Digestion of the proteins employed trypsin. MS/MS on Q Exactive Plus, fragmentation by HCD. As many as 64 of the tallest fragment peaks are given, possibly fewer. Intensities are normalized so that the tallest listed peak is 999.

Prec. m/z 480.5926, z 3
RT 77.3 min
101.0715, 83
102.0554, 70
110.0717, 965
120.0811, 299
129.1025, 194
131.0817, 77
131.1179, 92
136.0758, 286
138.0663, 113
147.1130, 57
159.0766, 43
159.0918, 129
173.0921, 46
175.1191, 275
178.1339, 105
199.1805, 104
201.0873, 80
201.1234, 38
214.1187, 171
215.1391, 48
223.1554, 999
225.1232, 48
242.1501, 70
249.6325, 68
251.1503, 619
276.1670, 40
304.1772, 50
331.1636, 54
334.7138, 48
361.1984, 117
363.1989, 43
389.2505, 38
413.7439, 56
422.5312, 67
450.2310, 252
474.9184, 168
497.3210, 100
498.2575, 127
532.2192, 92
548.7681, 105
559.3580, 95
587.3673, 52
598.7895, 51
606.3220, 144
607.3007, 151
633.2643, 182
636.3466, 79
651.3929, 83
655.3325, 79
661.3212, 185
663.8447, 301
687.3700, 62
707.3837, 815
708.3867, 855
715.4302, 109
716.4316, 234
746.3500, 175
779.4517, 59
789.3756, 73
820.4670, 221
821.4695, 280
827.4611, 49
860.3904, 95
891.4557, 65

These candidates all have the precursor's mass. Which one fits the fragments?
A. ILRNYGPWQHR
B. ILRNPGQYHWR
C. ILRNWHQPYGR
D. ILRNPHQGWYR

B fits best. Count of matched b and y ions: 4 for A, 12 for B, 5 for C and 4 for D.

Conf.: 99%
Matched peaks: y1 = 175.12, y2 = 361.20, y3 = 498.26, y3(2+) = 249.63, y4 = 661.32, y4(2+) = 331.16, y5 = 789.38, y9(2+) = 607.30, y10(2+) = 663.84, b4 = 497.32, b6 = 651.39, b7 = 779.45, y9-NH3(2+) = 598.79, y10-NH3(2+) = 655.33, a2 = 199.18, prec-NH3(3+) = 474.92, Imm-Q = 101.07, Imm-H = 110.07, Imm-Y = 136.08, Imm-W = 159.09